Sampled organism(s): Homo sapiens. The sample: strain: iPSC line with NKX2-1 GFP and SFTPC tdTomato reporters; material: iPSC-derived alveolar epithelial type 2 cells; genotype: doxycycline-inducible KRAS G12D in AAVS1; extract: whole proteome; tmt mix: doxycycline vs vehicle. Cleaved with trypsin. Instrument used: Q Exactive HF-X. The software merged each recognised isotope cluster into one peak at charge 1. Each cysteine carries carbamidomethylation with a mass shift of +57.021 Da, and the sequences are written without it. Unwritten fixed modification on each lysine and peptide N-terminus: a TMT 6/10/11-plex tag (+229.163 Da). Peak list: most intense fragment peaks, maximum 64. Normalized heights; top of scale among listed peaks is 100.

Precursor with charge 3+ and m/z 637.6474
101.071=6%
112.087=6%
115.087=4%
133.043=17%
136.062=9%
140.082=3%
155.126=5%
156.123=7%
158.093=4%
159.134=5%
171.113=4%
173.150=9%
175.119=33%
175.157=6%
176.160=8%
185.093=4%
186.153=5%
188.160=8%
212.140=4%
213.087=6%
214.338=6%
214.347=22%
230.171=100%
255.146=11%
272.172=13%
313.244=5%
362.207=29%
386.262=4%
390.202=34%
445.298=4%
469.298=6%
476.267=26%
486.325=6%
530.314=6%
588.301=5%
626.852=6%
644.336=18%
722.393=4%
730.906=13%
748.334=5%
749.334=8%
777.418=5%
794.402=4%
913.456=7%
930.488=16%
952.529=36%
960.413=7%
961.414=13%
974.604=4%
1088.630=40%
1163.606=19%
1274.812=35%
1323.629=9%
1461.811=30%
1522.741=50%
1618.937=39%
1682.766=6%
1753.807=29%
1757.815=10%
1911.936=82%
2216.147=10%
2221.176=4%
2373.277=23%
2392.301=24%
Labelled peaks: y(1) at 175.12; y(6)++ at 476.27; y(8) at 1163.61; y(9) at 1323.63; b(1) at 390.20; b(3) at 588.30; b(4) at 748.33; b(6) at 960.41; y(1)-NH3 at 158.09; a(1) at 362.21; imm. R-NH3 at 112.09; imm. C(cam) at 133.04; cleaved tag at 230.17
Best match: CPTCPDACSTKR (90%)
Modifications: only the fixed ones; Chemical formula: C71[13C]8H133N21[15N]2O25S3; Calculated mass: 1909.9214 Da; Intensity explained: 30%; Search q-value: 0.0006; Observed mass: 1909.920 Da; Residues whose order the peaks leave open: P2-T3, P5-D6, A7-K11